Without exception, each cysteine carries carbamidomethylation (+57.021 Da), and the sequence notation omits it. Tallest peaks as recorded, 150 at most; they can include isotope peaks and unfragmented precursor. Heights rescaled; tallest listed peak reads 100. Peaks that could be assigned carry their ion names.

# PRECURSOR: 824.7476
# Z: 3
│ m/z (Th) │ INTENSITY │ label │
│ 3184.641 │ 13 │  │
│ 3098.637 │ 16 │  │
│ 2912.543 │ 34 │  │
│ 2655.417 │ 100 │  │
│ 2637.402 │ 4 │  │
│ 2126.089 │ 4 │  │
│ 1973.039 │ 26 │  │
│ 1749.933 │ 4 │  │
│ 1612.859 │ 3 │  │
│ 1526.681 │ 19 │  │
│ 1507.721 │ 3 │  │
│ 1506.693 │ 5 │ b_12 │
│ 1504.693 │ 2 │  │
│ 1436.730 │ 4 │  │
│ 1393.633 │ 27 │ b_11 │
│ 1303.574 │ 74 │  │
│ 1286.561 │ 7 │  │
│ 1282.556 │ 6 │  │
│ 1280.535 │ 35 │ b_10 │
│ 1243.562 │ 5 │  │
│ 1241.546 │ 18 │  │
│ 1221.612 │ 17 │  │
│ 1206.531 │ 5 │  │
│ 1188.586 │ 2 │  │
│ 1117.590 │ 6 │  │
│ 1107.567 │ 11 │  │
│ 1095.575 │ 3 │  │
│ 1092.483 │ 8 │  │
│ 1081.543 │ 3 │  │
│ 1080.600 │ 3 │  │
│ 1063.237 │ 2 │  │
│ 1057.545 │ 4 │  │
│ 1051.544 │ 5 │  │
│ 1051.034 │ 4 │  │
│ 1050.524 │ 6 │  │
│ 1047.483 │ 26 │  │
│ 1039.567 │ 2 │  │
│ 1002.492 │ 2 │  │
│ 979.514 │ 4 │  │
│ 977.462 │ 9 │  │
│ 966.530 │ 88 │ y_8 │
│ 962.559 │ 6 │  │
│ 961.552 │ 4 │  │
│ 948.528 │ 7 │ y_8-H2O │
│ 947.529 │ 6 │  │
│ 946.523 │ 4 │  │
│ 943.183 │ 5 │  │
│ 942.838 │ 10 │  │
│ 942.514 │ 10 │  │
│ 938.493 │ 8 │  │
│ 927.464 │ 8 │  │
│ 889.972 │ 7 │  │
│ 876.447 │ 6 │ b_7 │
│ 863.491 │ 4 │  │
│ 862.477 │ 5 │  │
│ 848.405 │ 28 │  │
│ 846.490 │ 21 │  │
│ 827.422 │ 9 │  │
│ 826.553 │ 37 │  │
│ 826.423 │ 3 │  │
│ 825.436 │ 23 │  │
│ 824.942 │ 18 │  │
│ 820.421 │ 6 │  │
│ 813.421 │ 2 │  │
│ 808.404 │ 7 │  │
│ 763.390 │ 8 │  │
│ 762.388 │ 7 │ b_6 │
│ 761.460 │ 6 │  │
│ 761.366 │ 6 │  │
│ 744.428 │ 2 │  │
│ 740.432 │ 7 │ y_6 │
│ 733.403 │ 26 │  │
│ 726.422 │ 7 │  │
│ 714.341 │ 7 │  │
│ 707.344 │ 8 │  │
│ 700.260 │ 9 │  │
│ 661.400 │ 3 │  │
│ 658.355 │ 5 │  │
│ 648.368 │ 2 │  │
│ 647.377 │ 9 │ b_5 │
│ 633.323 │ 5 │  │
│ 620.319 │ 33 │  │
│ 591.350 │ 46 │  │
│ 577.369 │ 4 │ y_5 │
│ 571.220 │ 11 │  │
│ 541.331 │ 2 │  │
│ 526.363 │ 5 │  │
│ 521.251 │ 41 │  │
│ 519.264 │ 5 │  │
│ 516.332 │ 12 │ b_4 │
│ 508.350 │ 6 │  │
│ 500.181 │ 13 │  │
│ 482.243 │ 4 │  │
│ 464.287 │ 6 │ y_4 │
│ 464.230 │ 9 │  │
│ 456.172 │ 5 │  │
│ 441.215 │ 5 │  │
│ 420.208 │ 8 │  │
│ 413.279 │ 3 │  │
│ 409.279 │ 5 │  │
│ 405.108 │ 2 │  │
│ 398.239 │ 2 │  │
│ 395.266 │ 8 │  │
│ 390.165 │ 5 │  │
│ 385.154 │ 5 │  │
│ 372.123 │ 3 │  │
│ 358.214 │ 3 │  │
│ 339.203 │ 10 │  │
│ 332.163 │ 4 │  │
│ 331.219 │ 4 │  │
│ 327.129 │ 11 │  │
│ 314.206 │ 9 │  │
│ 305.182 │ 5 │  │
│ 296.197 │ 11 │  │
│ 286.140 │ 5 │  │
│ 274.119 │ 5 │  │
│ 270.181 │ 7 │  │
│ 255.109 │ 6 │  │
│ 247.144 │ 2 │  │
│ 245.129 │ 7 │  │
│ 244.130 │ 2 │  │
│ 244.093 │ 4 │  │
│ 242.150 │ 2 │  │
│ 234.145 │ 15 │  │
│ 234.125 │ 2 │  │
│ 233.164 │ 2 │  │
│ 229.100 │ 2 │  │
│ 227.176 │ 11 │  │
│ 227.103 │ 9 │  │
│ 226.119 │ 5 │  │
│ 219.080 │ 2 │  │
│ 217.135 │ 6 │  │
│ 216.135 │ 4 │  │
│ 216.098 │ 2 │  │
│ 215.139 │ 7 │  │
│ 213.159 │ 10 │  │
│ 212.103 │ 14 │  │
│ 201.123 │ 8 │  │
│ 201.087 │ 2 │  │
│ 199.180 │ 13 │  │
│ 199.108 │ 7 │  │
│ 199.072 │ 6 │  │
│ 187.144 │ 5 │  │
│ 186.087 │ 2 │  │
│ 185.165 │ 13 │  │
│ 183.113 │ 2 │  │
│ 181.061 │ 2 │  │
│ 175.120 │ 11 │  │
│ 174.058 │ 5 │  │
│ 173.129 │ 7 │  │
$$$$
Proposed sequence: RVFIMDNCEDLIPEYLGFIK
Match probability: 99%
Formula: C113H174N26O32S2; Explained intensity: 14%; Cleavages seen: 10 of 19; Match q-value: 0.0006; Observed mass: 2471.221 Da; Residues whose order the peaks leave open: R1-I4, C8-D10, P13-E14, G17-K20

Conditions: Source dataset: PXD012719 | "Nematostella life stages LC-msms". Taxon: Nematostella vectensis. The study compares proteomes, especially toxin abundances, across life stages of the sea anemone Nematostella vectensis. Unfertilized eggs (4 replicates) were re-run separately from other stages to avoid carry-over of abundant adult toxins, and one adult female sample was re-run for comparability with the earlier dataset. The enzyme used for digestion was trypsin. Instrument: Q Exactive. Fragment peaks have been charge-reduced to 1+ wherever their charge could be determined.